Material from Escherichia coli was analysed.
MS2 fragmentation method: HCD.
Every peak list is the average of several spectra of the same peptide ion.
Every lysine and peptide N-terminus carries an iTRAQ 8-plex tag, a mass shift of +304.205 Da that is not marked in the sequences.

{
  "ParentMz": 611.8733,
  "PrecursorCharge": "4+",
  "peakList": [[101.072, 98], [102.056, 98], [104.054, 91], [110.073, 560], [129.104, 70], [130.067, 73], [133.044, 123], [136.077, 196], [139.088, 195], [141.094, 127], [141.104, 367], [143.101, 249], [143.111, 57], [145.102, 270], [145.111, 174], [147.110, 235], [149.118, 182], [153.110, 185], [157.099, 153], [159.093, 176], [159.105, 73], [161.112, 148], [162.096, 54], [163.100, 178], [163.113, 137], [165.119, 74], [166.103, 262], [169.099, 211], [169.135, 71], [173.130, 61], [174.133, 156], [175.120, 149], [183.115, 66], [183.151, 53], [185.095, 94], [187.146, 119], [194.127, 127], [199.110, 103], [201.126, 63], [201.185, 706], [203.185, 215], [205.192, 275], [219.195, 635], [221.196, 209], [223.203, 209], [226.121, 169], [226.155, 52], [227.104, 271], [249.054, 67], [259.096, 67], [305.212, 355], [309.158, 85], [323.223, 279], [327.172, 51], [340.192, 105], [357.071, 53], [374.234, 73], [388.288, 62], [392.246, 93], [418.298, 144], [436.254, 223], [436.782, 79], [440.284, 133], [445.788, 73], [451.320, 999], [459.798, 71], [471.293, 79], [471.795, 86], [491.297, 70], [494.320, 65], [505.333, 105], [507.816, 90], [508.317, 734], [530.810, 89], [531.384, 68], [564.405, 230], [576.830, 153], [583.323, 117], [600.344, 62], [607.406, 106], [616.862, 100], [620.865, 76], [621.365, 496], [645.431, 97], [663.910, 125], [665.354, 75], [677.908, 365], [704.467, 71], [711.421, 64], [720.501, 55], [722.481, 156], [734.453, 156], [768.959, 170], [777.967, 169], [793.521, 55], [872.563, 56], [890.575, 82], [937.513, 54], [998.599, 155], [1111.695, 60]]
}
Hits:
1. MFKPELLSPAGTLK, probability 0.99
Bond coverage: 11 of 13
From protein: tRNA hydroxylation protein P (trhP, P76403)
Species: Escherichia coli
Order not fixed by the main ion series: P4-E5, G11-T12
Peak annotations: 451.320 [y(1)], 508.317 [b(3)++], 621.365 [b(5)++], 677.908 [b(6)++], 305.212 [tag ion], 564.405 [y(2)], 436.254 [b(1)], 768.959 [b(8)-H2O++], 226.121 [int. PAG], 777.967 [b(8)++], 722.481 [y(4)], 734.453 [b(7)++], 998.599 [b(3)-NH3], 583.323 [b(2)], 340.192 [int. PEL], 102.056 [imm. E], 104.054 [imm. M], 890.575 [y(6)], 436.782 [y(6)-H2O++], 445.788 [y(6)++], 704.467 [y(4)-H2O], 872.563 [y(6)-H2O], 793.521 [y(5)], 327.172 [int. PAGT]